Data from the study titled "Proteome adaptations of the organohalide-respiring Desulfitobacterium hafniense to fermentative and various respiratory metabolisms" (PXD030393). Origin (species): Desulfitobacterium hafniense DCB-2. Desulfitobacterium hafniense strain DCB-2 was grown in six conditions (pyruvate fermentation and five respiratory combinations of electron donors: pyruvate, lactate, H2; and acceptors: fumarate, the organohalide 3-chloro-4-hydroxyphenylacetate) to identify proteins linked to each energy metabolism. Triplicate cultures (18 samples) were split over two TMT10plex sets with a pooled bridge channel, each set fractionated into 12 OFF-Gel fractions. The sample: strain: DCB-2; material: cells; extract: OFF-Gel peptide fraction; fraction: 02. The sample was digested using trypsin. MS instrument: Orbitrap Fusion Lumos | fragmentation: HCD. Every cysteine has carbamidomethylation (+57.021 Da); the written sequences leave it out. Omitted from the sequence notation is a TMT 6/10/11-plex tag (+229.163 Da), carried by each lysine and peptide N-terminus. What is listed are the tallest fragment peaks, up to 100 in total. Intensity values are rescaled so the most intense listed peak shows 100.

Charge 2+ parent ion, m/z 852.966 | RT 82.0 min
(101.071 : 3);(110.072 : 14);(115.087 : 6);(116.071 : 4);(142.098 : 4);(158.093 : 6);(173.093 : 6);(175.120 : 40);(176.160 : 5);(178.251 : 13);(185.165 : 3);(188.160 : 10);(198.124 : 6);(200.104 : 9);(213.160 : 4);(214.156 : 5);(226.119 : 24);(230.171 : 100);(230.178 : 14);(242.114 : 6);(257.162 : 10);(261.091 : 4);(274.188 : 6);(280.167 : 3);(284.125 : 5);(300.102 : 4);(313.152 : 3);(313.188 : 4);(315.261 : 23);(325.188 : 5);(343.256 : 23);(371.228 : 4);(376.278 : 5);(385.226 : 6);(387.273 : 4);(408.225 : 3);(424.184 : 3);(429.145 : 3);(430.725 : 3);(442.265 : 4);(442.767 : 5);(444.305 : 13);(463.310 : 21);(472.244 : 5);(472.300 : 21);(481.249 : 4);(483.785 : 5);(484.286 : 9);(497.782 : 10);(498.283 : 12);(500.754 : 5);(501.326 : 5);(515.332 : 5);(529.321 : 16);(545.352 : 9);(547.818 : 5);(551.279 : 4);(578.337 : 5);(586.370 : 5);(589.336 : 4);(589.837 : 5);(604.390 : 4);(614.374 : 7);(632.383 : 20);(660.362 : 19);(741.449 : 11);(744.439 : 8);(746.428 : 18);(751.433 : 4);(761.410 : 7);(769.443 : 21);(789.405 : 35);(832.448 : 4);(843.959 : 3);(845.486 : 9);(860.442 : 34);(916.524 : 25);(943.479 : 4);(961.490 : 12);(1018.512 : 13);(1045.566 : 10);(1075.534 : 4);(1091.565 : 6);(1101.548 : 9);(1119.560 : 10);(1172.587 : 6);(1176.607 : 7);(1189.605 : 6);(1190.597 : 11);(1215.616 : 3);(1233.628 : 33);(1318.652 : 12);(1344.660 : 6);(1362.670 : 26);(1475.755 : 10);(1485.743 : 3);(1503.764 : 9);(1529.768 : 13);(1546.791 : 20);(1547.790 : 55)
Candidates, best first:
- IEGMEATGTAQIVR, 99%
Modified residues: only the fixed ones; Formula: C69[13C]4H126N19[15N]O24S; Calculated monoisotopic mass: 1703.9079 Da; Cleavages seen: 13 of 13; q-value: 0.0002; Stretches of unproven order: none
Fragment assignments:
whole tag: 230.17
y1: 175.12
b5: 789.41
b6: 860.44
y12: 1233.63
y13: 1362.67
y9: 916.52
a1: 315.26
b1: 343.26
b2: 472.30
b4: 660.36
b3: 529.32
a2: 444.31
b8: 1018.51
b7: 961.49
b11: 1318.65
b10: 1190.60
y10: 1045.57
b9: 1119.56
y2-NH3: 257.16
int. AQ: 200.10
y8: 845.49
b9-H2O: 1101.55
y7: 744.44
a5: 761.41
y11: 1176.61
y1-NH3: 158.09
y13-H2O: 1344.66
int. AT: 173.09
a9: 1091.57
y2: 274.19
b10-H2O: 1172.59
y5: 586.37
y4: 515.33
a3: 501.33
a6: 832.45
b7-H2O: 943.48
y3: 387.27
int. ME: 261.09
int. IV: 213.16
int. AQI: 313.19
Q immonium: 101.07
p-H2O²⁺: 843.96
int. IV-CO: 185.17
y12-H2O: 1215.62